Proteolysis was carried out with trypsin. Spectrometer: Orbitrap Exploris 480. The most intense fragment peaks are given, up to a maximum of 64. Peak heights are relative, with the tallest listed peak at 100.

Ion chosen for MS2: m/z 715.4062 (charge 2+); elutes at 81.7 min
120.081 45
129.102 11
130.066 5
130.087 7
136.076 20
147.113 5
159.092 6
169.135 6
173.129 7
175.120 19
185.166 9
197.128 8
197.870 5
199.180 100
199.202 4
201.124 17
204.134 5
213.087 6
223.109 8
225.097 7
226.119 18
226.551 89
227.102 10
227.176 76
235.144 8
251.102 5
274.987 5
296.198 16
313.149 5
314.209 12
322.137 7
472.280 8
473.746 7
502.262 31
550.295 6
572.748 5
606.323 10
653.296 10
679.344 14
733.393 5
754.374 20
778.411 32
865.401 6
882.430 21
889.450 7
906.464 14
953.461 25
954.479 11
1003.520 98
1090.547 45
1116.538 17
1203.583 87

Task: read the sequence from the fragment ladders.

The 2+ precursor at m/z 715.4062 corresponds to a neutral mass of 1428.798 Da.

y-ion ladder, read starting at the C-terminus, from H2O plus a proton (19.018):
y1 175.120: +156.102 = R
y ion 550.295: +375.175 = residues left unassigned
y ion 679.344: +129.049 = E
y ion 778.411: +99.067 = V
y ion 906.464: +128.053 = Q
y ion 1003.520: +97.056 = P
y ion 1090.547: +87.027 = S
End of the y ladder to MH+: 339.26 = residues left unassigned

The steps fix [gap 339.26]SPQVE[gap 375.175]R, where a mass stands for residues that they leave open.

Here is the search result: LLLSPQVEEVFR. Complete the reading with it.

339.26 Da is LLL, whose residues add up to 339.252.
375.175 Da is EVF, whose residues add up to 375.179.
Total: 1428.798 Da calculated, 1428.798 Da from the precursor.

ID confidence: 0.99
Peak labels:
199.18	a2
1003.52	y8
227.18	b2
120.08	imm. F
1090.55	y9
778.41	y6
502.26	y8^2+
175.12	y1
226.12	int PQ
201.12	int LS
679.34	y5
906.46	y7
173.13	int LS-28
889.45	y7-17
550.30	y4
313.15	int SPQ
Probably mixed in: IISYAQGFMLMR (2+), giving b3 314.21, y6 754.37, y7 882.43, y9 1116.54